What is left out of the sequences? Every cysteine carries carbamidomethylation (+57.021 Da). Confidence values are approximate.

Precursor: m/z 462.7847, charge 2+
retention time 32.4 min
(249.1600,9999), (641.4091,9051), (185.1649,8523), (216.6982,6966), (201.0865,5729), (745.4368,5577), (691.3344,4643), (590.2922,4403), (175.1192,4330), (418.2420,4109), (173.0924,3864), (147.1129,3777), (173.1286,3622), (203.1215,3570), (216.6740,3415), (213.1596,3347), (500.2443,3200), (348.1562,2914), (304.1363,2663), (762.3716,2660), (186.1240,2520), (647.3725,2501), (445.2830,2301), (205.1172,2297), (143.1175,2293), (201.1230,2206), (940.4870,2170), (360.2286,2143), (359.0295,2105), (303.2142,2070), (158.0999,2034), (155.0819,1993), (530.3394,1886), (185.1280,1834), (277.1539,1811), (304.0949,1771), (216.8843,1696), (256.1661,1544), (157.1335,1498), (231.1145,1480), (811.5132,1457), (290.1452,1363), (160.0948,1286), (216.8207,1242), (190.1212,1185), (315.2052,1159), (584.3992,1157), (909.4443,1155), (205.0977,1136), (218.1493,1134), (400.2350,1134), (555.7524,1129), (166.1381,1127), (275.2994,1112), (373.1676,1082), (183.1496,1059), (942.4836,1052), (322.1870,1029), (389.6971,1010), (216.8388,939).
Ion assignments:
ion	m/z
y1	147.1129
y2-NH3	201.1230
y2	218.1493
a3	256.1661
y3	315.2052
y6	641.4091
y8	811.5132
Best candidate: [+42.0106]-AGLGLRPAK
Probability: 90%
Other possibilities: none in contention
Modified residues: acetylation on the N-terminus
Elemental formula: C41H73N13O11
Theoretical neutral mass: 923.5553 Da
Precursor error: -0.4 ppm
Explained intensity: 13%
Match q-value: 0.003
Order not fixed by the main ion series: G2-L3, G4-R6

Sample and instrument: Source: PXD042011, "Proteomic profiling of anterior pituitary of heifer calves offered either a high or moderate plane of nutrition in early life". The sample was taken from Bos taurus. Frozen pituitary tissue was bead-homogenised and the protein extracted, then digested with the PreOmics iST kit. Label-free LC-MS/MS used an M-Class UPLC coupled to a Q Exactive HF-X in random order. Proteins were quantified with MaxQuant. The sample: material: anterior pituitary; time: 21 weeks of age. Proteins were digested with trypsin. Precursor fragmentation: HCD.